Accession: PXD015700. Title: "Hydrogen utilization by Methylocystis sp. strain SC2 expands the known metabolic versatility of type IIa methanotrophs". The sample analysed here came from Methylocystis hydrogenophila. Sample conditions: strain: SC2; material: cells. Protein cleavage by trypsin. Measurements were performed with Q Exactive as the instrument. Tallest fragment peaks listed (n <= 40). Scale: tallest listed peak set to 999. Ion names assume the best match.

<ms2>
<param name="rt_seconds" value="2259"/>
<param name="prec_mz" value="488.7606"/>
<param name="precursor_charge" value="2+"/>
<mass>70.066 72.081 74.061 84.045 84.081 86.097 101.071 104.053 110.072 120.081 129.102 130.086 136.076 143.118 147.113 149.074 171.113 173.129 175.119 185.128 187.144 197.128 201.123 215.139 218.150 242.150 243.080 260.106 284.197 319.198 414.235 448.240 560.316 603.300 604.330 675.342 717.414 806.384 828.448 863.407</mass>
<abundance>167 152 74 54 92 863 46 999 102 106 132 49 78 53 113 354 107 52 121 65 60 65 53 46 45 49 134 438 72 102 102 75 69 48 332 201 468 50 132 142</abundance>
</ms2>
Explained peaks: 147.11: y1 +K; 218.15: y2 +A; 319.20: y3 +T; 448.24: y4 +E; 604.33: y6 +GV; 717.41: y7 +I; 260.11: b2 +MQ; 129.10: y1-H2O; 130.09: y1-NH3; 201.12: y2-NH3; 828.45: y8-NH3; 414.24: y8-H2O²⁺; 243.08: b2-NH3; 143.12: internal IG-CO; 171.11: internal IG; 242.15: internal QI; 72.08: imm(V); 74.06: imm(T); 84.05: imm(E-H2O); 84.08: imm(K-NH3); 86.10: imm(L/I); 101.07: imm(Q); 104.05: imm(M)
Likeliest peptide: MQIGVETAK
Confidence: very high
Also possible: nothing close
PTMs: none
Formula: C41H73N11O14S
Calculated monoisotopic mass: 975.5059 Da
Mass error: +0.7 ppm
Bonds covered: 6 of 8
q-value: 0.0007